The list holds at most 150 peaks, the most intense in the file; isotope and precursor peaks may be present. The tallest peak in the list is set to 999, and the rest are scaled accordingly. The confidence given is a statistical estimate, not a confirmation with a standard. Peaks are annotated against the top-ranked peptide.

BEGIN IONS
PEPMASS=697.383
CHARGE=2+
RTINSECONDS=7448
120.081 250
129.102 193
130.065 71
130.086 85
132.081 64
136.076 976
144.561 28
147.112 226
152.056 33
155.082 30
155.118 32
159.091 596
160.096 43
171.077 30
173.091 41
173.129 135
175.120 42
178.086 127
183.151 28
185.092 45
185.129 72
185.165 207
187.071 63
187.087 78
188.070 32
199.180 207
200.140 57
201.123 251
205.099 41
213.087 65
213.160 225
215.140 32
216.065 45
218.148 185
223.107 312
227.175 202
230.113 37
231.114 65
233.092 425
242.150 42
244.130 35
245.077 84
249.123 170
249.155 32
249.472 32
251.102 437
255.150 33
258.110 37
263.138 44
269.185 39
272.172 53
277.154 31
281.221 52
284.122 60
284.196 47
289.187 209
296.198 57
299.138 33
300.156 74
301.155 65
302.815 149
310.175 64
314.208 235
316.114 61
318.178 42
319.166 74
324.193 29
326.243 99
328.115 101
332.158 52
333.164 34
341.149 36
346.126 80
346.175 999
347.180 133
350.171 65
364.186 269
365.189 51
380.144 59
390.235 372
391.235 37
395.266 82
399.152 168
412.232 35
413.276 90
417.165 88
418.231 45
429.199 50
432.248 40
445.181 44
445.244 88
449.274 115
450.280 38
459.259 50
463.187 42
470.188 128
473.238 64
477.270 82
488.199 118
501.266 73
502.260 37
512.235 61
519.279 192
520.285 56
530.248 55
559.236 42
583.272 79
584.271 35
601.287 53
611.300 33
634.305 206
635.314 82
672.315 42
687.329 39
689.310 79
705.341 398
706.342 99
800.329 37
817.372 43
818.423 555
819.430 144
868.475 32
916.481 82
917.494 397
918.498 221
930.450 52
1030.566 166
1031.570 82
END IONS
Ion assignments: b3-H2O 346.175, immonium Y 136.076, y8 818.423, b2 251.102, b2-H2O 233.092, y7 705.341, y9 917.494, y4 390.235, a2 223.107, b3 364.186, y2-NH3 201.123, SLL internal 314.208, y1 147.112, LV internal 213.160, y9 isotope 918.498, y3 289.187, LL-CO internal 199.180, LV-CO internal 185.165, y6 634.305, LL internal 227.175, y1-H2O 129.102, y5 519.279, y2 218.148, y10 1030.566, y8 isotope 819.430, b3-H2O isotope 347.180, a4 449.274, DET-H2O internal 328.115, y7 isotope 706.342, LLV internal 326.243, SLLV internal 413.276, y1-NH3 130.086, DE internal 245.077, y6 isotope 635.314, b4 477.270, y10 isotope 1031.570, DET internal 346.126, LAD internal 300.156, y5-H2O 501.266, LA internal 185.129, AD internal 187.071, ADE internal 316.114, y2-H2O 200.140, SLL-H2O internal 296.198, y5 isotope 520.285, b3 isotope 365.189, LADE internal 429.199, VLA internal 284.196, TA internal 173.091, y7-H2O 687.329, a4 isotope 450.280, y4 isotope 391.235, TAA internal 244.130, TA-H2O internal 155.082
Possible sequences:
1. YSLLVLADETAAK 0.99
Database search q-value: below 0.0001 | Protein match: Periplasmic chaperone PpiD (ppiD, B4EU57) | Location: 273-285 | Taxon: Proteus mirabilis | Observed mass: 1392.751 Da | Order not fixed by the main ion series: Y1-S2

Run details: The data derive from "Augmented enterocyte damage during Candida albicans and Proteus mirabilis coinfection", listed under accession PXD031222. The study's record names Candida albicans and Proteus mirabilis HI4320. Sample conditions: strain: HI4320; medium: KBM cell culture medium; treatment: none (unconditioned medium); time: 5 h. Digestion protease: trypsin. Measurements were performed with Q Exactive HF as the instrument.